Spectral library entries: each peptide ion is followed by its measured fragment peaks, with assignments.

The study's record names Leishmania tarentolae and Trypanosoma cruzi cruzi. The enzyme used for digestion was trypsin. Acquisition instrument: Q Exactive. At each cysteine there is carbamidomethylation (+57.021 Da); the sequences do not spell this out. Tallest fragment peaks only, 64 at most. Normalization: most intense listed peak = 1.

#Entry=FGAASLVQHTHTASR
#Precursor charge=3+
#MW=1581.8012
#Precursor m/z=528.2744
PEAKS
m=110.072 h=0.065 [immonium H]
m=115.087 h=0.029 [internal AA-28]
m=117.102 h=0.011
m=120.081 h=1.000 [immonium F]
m=129.066 h=0.030 [internal GA]
m=129.102 h=0.013
m=132.081 h=0.016
m=141.103 h=0.011
m=143.082 h=0.017 [internal AA]
m=155.082 h=0.013
m=159.077 h=0.018 [internal AS]
m=169.098 h=0.014
m=173.129 h=0.036 [internal SL-28]
m=175.119 h=0.040 [y1]
m=177.102 h=0.117 [a2]
m=186.124 h=0.051
m=200.104 h=0.025 [internal GAA]
m=201.124 h=0.044 [internal SL]
m=205.098 h=0.374 [b2]
m=214.120 h=0.023
m=228.135 h=0.014 [internal VQ]
m=230.115 h=0.021 [internal AAS]
m=231.114 h=0.024
m=239.115 h=0.011 [internal HT]
m=254.150 h=0.038 [internal ASL-18]
m=262.153 h=0.027 [y2]
m=272.163 h=0.019 [internal ASL]
m=276.135 h=0.157 [b3]
m=287.137 h=0.021 [internal GAAS]
m=300.194 h=0.012 [internal SLV]
m=311.173 h=0.014
m=319.178 h=0.017 [a4]
m=325.189 h=0.014
m=333.190 h=0.021 [y3]
m=343.200 h=0.013 [internal AASL]
m=347.173 h=0.012 [b4]
m=371.231 h=0.015 [internal ASLV]
m=382.210 h=0.012
m=387.205 h=0.011
m=400.222 h=0.017
m=434.236 h=0.048 [y4]
m=481.284 h=0.011
m=571.296 h=0.066 [y5]
m=647.349 h=0.014
m=654.347 h=0.012 [y12^2]
m=672.344 h=0.094 [y6]
m=689.867 h=0.010 [y13^2]
m=718.383 h=0.017 [y14^2]
m=776.385 h=0.013
m=809.403 h=0.116 [y7]
m=841.389 h=0.012
m=920.456 h=0.010
m=937.463 h=0.103 [y8]
m=1036.538 h=0.045 [y9]
m=1149.631 h=0.011
Est. probability: 0.99